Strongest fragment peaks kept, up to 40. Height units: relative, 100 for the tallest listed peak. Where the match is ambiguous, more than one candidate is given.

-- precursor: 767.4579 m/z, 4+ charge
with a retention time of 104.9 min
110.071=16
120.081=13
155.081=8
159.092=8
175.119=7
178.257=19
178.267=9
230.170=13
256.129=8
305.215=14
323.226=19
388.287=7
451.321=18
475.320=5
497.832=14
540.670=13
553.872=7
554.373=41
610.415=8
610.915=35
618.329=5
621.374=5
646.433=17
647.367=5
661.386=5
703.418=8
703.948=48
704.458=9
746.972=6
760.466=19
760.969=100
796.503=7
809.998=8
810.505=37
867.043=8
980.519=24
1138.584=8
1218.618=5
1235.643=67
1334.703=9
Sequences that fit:
  [TMTpro]-K[TMTpro]GTVLLADNVIVPGTPDFLAYVR (highly likely, 90%)
Mods: a TMTpro tag on the N-terminus and a TMTpro tag on K1
Formula: C130[13C]14H234N30[15N]4O38
Calculated mass: 3065.7774 Da
Error: +8.2 ppm
Matched intensity: 69%
Backbone bonds with an ion: 13 of 22
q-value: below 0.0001
From protein: Catechol O-methyltransferase (Comt, O88587)
Residues: 205-227
Precursor neutral mass: 3065.802 Da
Order taken from the database: K1-V4, G14-T15, P16-F18, L19-V22
Peak identities:
110.071=16 <none>
120.081=13 <immonium F>
155.081=8 <internal PG>
159.092=8 <none>
175.119=7 <y1>
178.257=19 <none>
178.267=9 <none>
230.170=13 <none>
256.129=8 <internal PGT>
305.215=14 <intact tag>
323.226=19 <none>
388.287=7 <none>
451.321=18 <none>
475.320=5 <none>
497.832=14 <b4++>
540.670=13 <none>
553.872=7 <none>
554.373=41 <b5++>
610.415=8 <none>
610.915=35 <b6++>
618.329=5 <y11++>
621.374=5 <y5>
646.433=17 <b7++>
647.367=5 <none>
661.386=5 <none>
703.418=8 <none>
703.948=48 <b8++>
704.458=9 <none>
746.972=6 <none>
760.466=19 <none>
760.969=100 <b9++>
796.503=7 <none>
809.998=8 <none>
810.505=37 <b10++>
867.043=8 <b11++>
980.519=24 <y8>
1138.584=8 <y10>
1218.618=5 <y11-NH3>
1235.643=67 <y11>
1334.703=9 <y12>

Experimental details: Biological source: Mus musculus. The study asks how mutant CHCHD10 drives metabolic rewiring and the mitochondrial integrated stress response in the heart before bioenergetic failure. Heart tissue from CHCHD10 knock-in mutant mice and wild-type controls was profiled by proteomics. The sample: material: heart. The enzyme used for digestion was trypsin. Spectra were acquired by HCD fragmentation; the instrument was Orbitrap Fusion Lumos.